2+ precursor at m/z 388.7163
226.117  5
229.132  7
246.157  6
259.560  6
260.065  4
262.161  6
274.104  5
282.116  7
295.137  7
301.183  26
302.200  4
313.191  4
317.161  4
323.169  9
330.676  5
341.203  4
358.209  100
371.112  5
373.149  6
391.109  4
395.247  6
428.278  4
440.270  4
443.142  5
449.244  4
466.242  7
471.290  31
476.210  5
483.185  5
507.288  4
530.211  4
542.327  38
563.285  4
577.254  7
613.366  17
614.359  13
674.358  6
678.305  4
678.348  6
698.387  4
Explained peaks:
301.183 y3 +PGK
358.209 y4 +G
471.290 y5 +L
542.327 y6 +A
613.366 y7 +A
Shortlist:
1. YAALGPGK 90%
PTMs: none
Formula: C36H57N9O10
Calculated mass: 775.4228 Da
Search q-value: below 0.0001
From protein: Dimethylallyltransferase/geranyltranstransferase (CCNA_02150, A0A0H3C9P5)
Residues: 39-46
Neutral mass: 775.418 Da
Order not fixed by the main ion series: P6-K8

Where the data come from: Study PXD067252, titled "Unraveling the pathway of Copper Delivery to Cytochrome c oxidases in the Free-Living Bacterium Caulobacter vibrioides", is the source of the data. Sample: Caulobacter vibrioides NA1000. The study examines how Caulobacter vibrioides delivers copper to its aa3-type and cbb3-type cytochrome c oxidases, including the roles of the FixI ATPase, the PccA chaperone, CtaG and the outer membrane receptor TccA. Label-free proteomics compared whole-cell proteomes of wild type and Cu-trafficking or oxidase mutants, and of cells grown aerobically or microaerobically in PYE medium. Recorded for this sample: strain: NA1000; material: whole cells. Proteins were digested with trypsin. Data acquired on timsTOF Pro.